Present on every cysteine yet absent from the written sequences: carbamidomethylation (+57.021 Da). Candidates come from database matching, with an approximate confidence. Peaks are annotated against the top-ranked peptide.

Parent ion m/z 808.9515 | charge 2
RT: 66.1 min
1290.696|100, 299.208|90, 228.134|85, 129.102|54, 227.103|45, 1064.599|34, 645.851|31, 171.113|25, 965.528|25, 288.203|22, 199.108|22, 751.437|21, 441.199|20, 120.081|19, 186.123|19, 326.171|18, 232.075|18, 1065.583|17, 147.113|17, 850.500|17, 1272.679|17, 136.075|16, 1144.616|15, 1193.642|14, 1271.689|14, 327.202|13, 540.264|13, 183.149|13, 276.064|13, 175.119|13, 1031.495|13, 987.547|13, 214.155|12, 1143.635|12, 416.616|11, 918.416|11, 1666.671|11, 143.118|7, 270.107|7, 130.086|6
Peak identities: 147.11 is y1 +K, 751.44 is y6, 850.50 is y7 +V, 965.53 is y8 +D, 1064.60 is y9 +V, 1193.64 is y10 +E, 1290.70 is y11 +P, 645.85 is y11(2+), 171.11 is b2 +LG, 228.13 is b3 +G, 327.20 is b4 +V, 129.10 is y1-H2O, 130.09 is y1-NH3, 1272.68 is y11-H2O, 143.12 is a2, 299.21 is a4, 199.11 is internal-PE-CO, 227.10 is internal-PE, 326.17 is internal-VPE, 441.20 is internal-PEVD, 540.26 is internal-PEVDV, 136.08 is immonium Y
Matches:
  LGGVPEVDVSYQLLK, probability 0.99
Calculated monoisotopic mass: 1615.8821 Da; Error: +3.9 ppm; Bond coverage: 9 of 14; Protein's organism: Drosophila melanogaster

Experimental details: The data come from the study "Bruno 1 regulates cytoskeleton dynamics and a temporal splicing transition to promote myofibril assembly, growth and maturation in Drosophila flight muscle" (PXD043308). The sample was prepared from Drosophila melanogaster. The sample: material: flight muscle. Cleavage enzyme: trypsin. MS/MS on Q Exactive HF, fragmentation by HCD.